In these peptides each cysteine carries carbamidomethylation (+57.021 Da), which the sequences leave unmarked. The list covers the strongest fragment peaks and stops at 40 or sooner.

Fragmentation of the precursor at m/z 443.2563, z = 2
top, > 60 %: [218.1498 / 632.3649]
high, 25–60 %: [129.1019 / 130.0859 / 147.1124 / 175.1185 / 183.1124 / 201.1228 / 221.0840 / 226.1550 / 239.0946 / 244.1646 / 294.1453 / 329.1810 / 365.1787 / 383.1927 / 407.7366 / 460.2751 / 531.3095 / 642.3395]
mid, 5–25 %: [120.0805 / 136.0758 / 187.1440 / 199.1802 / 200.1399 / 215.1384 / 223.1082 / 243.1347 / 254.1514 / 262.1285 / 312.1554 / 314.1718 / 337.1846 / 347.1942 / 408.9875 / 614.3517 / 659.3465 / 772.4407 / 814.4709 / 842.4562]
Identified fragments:
129.1019 y1-H2O
130.0859 y1-NH3
147.1124 y1
183.1124 S[Dehydrated]I internal
187.1440 IT-CO internal
200.1399 y2-H2O
201.1228 y2-NH3
215.1384 IT internal
218.1498 y2
226.1550 a3
243.1347 LE internal
254.1514 b3
314.1718 ALE internal
329.1810 y3-H2O
337.1846 b4-H2O
347.1942 y3
407.7366 y8++
460.2751 y4
531.3095 y5
614.3517 y6-H2O
632.3649 y6
814.4709 y8
Putative peptide: AS[Dehydrated]ITALEAK
Probability: 75%
Not ruled out: ASIT[Dehydrated]ALEAK (confidence 10%)
Too few site-determining ions to place the modification firmly.
Protein: Myosin-9 (MYH9, P35579); Location: 1807-1815

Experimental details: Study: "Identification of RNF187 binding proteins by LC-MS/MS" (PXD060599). organism=Homo sapiens. Sample details: strain: human spermatogonial stem cell line; material: cell lysate immunoprecipitate; treatment: Flag-RNF187 bait (anti-Flag IP); genotype: overexpression of Flag-RNF187; medium: DMEM/F-12 with 10% FBS; extract: anti-Flag immunoprecipitation, in-gel tryptic digest. Proteolysis was carried out with trypsin. Data were collected on Orbitrap Fusion Lumos. Processing: isotope clusters collapsed and converted to charge 1; other peaks left as measured.